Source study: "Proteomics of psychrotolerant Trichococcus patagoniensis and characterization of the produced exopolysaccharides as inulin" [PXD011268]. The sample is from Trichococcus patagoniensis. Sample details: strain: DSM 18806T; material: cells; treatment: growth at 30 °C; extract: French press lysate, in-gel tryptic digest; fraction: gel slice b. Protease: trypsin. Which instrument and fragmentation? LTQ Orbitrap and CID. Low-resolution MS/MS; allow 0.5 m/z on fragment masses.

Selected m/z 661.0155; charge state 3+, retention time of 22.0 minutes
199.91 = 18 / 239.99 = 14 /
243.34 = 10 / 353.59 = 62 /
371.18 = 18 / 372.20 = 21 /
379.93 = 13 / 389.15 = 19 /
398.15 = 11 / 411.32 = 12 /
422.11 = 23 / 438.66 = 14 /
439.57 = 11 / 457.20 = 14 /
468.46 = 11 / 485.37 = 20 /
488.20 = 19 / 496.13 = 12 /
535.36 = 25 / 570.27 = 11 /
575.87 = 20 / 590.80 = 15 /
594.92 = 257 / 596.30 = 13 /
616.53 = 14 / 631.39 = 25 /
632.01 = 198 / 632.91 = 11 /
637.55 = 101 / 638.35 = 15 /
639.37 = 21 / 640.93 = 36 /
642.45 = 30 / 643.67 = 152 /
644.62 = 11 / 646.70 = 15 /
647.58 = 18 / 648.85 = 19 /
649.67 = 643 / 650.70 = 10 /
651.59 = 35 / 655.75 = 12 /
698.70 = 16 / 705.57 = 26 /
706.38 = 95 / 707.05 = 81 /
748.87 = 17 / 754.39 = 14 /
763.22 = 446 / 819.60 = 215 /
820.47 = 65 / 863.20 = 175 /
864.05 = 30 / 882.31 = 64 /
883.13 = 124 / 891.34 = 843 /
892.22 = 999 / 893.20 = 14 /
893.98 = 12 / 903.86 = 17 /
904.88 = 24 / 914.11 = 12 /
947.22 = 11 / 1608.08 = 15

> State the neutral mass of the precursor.
Result 1980.025 Da; calc: (m/z − 1.00728) × 3.

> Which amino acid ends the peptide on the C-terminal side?
That is arginine (R).

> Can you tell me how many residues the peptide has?
Length: 18 residues.

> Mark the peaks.
y16(2+) 891.34, y13(2+) 763.22, y16(3+) 594.92, y14(2+) 819.60, y15(2+) 863.20, y17(3+) 637.55, y12(2+) 706.38, y6(2+) 353.59, y6 705.57, y15(3+) 575.87

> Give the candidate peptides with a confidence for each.
AQGSILTNKYAEGYPGRR
Confidence in the match: high, 85%
Alternatives: AQGSLLTNKYAEGYPGRR [very low, 15%]
The I/L forms fit the peaks equally well.

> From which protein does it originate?
Serine hydroxymethyltransferase (glyA, A0A2T5IN50), residues 36 to 53.